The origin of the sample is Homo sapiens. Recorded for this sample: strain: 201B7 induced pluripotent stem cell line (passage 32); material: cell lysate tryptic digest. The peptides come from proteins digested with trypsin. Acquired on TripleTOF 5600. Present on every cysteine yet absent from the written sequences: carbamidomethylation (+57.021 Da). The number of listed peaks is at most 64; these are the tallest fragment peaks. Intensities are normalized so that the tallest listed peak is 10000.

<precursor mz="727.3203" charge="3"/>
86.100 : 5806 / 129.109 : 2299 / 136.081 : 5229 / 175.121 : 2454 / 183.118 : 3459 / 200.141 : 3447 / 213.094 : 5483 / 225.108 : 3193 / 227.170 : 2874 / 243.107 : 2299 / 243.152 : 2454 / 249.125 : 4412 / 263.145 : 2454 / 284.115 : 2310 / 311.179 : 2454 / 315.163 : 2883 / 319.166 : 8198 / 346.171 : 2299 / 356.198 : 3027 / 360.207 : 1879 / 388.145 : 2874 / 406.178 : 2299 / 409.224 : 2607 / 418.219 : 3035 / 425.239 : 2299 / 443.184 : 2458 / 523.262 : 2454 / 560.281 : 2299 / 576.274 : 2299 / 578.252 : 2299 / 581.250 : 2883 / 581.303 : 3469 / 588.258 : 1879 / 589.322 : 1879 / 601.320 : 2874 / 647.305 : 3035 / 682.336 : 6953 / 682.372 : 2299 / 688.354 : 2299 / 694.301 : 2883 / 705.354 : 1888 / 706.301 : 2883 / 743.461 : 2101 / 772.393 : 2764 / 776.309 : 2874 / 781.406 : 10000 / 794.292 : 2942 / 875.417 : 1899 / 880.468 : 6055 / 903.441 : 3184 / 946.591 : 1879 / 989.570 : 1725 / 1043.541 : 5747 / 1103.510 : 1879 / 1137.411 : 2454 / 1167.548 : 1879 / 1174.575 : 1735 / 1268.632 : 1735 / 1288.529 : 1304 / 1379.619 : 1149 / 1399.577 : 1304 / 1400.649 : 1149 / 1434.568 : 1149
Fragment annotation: 249.125 a2 | 319.166 y3 | 388.145 b3-H2O | 581.303 y5 | 682.336 y6 | 776.309 b6-H2O | 781.406 y7 | 880.468 y8 | 1043.541 y9 | 1174.575 y10 | 1399.577 b11
Peptide: EFEMWAPDMYVVTYVGDK
Conf.: high, 90%
Other candidates: none found
Chemical formula: C101H142N20O30S2
Calculated monoisotopic mass: 2178.9642 Da
Error: -11.5 ppm
Explained intensity: 29%
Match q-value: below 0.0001
From protein: Chromodomain-helicase-DNA-binding protein 4 (CHD4, Q14839)
Protein's organism: Homo sapiens
Observed mass: 2178.939 Da
Stretches of unproven order: E1-D8, Y14-V15, G16-K18